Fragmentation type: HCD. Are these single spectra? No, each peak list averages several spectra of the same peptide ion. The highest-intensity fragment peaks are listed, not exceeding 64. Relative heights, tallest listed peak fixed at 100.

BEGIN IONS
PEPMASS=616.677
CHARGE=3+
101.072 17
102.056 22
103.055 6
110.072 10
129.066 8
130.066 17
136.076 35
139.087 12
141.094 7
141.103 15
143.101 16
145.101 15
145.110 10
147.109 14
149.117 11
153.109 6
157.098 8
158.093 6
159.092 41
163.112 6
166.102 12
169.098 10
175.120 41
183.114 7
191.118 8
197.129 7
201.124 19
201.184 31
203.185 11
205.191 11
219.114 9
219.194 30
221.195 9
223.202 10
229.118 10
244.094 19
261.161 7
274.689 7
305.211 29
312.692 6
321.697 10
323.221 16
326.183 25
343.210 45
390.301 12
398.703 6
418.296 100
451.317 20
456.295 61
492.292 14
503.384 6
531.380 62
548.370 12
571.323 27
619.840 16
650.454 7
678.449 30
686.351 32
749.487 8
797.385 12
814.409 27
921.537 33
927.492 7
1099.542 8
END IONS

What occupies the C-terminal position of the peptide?
It is arginine (R).

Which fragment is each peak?
175.120: y1; 343.210: y3; 456.295: y4; 571.323: y5; 686.351: y6; 814.409: y7; 927.492: y8; 1099.542: y10; 418.296: b1; 531.380: b2; 678.449: b3; 749.487: b4; 921.537: b6; 158.093: y1-NH3; 326.183: y3-NH3; 797.385: y7-NH3; 398.703: y7-H2O++; 390.301: a1; 503.384: a2; 650.454: a3; 129.066: internal-AG; 141.103: internal-PA-CO; 169.098: internal-PA; 191.118: internal-FA-CO; 201.124: internal-DL-CO; 219.114: internal-FA; 229.118: internal-DL; 244.094: internal-QD; 261.161: internal-LF; 101.072: imm. Q; 305.211: tag ion

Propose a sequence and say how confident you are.
(+304.21)-ILFAGDLQDDLPAR
Reliability: secure
Could also be: none close

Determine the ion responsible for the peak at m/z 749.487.
Peak at m/z 749.487, assigned b4: the first 4 residues (ILFA), charge 1+.

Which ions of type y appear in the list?
y1, y3, y4, y5, y6, y7, y8 and y10.

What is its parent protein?
Ribosomal RNA small subunit methyltransferase C (rsmC, P39406), residues 23 to 36.